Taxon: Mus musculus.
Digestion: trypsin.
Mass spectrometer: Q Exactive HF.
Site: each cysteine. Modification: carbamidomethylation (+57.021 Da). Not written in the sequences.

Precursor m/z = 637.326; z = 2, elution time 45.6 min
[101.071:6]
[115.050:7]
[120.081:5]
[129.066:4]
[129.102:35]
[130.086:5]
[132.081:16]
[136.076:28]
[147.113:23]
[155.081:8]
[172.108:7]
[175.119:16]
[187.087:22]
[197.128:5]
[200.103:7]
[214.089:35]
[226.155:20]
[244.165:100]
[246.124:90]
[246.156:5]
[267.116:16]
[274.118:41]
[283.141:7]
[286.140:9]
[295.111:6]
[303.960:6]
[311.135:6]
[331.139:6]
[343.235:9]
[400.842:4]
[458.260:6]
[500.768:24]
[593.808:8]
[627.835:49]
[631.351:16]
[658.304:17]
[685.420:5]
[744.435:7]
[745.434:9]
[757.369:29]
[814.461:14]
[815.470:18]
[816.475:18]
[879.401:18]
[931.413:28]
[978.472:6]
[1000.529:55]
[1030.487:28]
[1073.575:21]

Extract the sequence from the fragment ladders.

Charge 2+ and m/z 637.326 put the neutral mass of the precursor at 1272.637 Da.

Stepping through the y ions from the C-terminus, beginning from water plus a proton (19.018):
y1 147.113: +128.095 = K
y2 244.165: +97.052 = P
y3 343.235: +99.070 = V
y4 458.260: +115.025 = D
y6 685.420: +227.160 = a gap consistent with K + V
y7 814.461: +129.041 = E
y 1000.529: +186.068 = a gap consistent with W, or A + D, or E + G
Last y ion to MH+: 273.12 = a gap consistent with C(+57.02) + L/I, or S + W

b ladder, read from the N-terminal end, beginning with a proton (1.007):
b2 274.118: +273.111 = a gap consistent with C(+57.02) + L/I, or S + W
b3 331.139: +57.021 = G
b 931.413: +600.274 = residues not identified by this step
b 1030.487: +99.074 = V
From the last b ion to the whole peptide (MH+ - H2O): 225.15 = a gap consistent with K + P

From b 331.139, y 814.461 and the neutral mass: 129.05 = E

The steps fix <gap 273.111>GEE<gap 227.160>DVPK, where a mass stands for residues that they leave open.

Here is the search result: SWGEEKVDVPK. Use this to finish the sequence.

Gap 273.111 -> SW (273.111)
Gap 227.160 -> KV (227.163)
The peptide's calculated mass is 1272.635 Da.

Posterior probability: 99%
Fragment assignments: y1-18 = 129.102, y1-17 = 130.086, y1 = 147.113, int. VP = 197.128, y2-18 = 226.155, y2 = 244.165, a2 = 246.124, b2 = 274.118, b3 = 331.139, y3 = 343.235, y4 = 458.260, y9^2+ = 500.768, y10^2+ = 593.808, y6 = 685.420, y7 = 814.461, b8 = 931.413, y9 = 1000.529, b9 = 1030.487